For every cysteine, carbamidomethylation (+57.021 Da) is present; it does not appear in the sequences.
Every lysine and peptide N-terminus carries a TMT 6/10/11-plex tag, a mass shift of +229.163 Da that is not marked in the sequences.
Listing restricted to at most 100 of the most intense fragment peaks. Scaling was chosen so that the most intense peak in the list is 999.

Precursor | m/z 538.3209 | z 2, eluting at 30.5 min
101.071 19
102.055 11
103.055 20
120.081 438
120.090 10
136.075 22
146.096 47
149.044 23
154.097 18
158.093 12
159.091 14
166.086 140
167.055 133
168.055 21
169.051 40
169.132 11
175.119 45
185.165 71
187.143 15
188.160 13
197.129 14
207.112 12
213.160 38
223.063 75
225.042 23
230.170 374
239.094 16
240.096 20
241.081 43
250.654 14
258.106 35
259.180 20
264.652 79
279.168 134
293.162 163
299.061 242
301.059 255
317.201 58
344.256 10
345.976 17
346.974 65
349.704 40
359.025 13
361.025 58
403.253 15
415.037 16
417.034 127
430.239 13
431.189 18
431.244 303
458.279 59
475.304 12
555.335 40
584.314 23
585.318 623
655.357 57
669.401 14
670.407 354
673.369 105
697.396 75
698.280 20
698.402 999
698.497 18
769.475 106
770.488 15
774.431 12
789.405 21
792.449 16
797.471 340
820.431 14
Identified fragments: 166.09 y1; 279.17 y2; 317.20 b1; 431.24 b2; 585.32 b4; 698.40 b5; 797.47 b6; 403.25 a2; 670.41 a5; 769.48 a6; 185.17 int. LV-CO; 213.16 int. LV; 120.08 imm(F); 230.17 intact tag
Putative peptide: SNPGLVLF - secure, 99%
Theoretical neutral mass: 1074.6276 Da; Matched intensity: 63%; Bond coverage: 6 of 7; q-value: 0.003; Neutral mass: 1074.627 Da; Order taken from the database: P3-G4

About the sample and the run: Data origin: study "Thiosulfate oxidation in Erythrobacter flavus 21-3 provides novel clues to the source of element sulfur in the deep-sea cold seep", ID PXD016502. Sample species: Qipengyuania flava. The sample: strain: 21-3; genome: CP032228; material: cells; genotype: wild type; medium: 2216E marine broth in artificial seawater. Proteolysis was carried out with trypsin. MS/MS on Q Exactive Plus, fragmentation by HCD.